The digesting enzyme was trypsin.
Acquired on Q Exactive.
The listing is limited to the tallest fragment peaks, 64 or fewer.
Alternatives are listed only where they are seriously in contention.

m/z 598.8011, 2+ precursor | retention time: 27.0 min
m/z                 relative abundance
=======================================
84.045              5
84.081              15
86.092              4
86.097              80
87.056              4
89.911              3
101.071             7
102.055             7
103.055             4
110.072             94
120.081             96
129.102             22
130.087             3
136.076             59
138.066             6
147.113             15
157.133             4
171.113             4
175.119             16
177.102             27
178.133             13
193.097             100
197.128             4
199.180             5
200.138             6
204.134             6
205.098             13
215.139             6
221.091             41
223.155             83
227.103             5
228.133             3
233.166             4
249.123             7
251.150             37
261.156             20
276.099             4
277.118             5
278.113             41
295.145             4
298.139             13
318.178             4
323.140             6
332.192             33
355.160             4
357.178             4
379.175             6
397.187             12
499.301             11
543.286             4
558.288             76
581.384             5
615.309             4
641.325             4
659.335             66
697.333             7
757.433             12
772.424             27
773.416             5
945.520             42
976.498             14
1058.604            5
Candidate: GYGFITPEAGGK
Estimated probability: 0.99
Modified residues: none
Monoisotopic mass: 1195.5873 Da
Explained intensity: 64%
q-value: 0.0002
Observed mass: 1195.588 Da
Assigned peaks: 147.11 [y1], 204.13 [y2], 261.16 [y3], 332.19 [y4], 558.29 [y6], 659.34 [y7], 772.42 [y8], 221.09 [b2], 278.11 [b3], 129.10 [y1-H2O], 130.09 [y1-NH3], 641.33 [y7-H2O], 193.10 [a2], 177.10 [internal GF-CO], 197.13 [internal IT-H2O], 205.10 [internal GF], 215.14 [internal IT], 227.10 [internal PE], 298.14 [internal PEA], 318.18 [internal GFI], 355.16 [internal PEAG], 84.05 [immonium E-H2O], 84.08 [immonium K-NH3], 86.10 [immonium L/I], 102.06 [immonium E], 120.08 [immonium F], 136.08 [immonium Y]